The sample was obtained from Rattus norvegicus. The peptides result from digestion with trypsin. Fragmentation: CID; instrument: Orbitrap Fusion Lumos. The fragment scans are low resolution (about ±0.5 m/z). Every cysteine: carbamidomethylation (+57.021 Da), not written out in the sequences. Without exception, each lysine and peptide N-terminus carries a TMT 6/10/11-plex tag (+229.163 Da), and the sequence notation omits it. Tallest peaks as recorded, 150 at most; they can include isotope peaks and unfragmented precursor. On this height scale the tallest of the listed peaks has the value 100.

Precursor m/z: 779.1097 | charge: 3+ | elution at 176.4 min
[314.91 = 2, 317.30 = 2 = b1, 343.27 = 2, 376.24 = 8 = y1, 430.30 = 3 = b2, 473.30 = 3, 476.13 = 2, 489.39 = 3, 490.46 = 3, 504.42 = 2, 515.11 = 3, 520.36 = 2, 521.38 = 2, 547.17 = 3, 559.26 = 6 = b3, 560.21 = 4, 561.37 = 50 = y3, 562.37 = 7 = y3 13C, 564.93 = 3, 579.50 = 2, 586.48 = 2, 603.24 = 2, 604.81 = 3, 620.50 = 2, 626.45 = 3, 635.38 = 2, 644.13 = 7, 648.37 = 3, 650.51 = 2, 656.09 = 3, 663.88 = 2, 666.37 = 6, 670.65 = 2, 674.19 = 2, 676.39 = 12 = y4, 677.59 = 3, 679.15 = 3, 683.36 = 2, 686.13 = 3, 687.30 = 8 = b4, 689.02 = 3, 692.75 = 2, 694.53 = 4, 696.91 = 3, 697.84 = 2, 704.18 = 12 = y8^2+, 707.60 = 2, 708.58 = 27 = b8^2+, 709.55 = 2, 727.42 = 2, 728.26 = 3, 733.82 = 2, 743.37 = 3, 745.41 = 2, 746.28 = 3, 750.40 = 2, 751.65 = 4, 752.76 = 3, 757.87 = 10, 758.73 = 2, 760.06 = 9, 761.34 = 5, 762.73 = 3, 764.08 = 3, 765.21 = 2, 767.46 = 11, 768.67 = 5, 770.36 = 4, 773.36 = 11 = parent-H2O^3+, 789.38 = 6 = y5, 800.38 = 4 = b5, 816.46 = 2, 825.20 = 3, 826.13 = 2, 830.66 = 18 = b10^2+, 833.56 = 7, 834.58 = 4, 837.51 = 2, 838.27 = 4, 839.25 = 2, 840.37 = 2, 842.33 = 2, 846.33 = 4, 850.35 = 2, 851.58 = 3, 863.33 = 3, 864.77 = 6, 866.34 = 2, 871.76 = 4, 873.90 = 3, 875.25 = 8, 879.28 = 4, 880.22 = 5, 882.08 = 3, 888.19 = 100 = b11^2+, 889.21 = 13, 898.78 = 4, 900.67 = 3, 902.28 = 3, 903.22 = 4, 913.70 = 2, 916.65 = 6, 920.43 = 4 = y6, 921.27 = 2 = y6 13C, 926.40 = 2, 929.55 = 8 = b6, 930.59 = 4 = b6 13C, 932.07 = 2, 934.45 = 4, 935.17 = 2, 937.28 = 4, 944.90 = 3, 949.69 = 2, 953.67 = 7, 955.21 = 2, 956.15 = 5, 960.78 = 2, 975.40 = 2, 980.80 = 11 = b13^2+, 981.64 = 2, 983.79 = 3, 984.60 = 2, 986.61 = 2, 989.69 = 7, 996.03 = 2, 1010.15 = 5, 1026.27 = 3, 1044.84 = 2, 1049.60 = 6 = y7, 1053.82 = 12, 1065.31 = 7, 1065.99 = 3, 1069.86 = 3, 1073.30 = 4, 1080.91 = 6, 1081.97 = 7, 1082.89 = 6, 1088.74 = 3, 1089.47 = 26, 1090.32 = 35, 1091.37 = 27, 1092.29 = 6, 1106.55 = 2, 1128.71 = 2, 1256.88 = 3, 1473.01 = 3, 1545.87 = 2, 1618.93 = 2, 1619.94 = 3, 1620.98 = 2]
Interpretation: SIEQLEKEMLN[Deamidated]GQK (99%)
Modifications: deamidation on N11 | Mass error: -0.0 ppm | Intensity explained: 37% | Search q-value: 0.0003 | Protein's organism: Rattus norvegicus